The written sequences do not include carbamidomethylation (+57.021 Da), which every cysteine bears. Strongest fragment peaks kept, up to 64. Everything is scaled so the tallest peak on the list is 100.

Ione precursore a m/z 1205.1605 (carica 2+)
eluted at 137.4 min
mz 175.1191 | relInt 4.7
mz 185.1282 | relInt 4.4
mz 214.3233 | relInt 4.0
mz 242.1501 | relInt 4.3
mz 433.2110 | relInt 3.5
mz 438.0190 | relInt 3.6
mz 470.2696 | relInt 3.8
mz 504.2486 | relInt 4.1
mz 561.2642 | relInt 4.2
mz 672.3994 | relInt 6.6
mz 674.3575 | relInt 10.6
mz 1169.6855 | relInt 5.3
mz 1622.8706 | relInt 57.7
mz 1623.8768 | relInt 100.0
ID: AIGFDLGIPGPSDLGVVEGLLVDR
P(correct): 0.80
Competing matches: AIGFDLGIPGPSDLGVVEGLIVDR (0.10)
I/L variants: identical fragment masses.
Observed mass: 2408.306 Da
What each peak is, assuming the first: 175.1191 -> y1, 185.1282 -> b2, 242.1501 -> b3, 433.2110 -> int(IGFD), 504.2486 -> b5, 672.3994 -> y6, 674.3575 -> b7, 1169.6855 -> y11, 1622.8706 -> y16, 1623.8768 -> y16 M+1

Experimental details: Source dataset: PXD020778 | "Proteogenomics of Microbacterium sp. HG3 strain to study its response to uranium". Organism: Microbacterium sp. The sample: strain: HG3. Proteolysis: trypsin. Acquired on Q Exactive HF.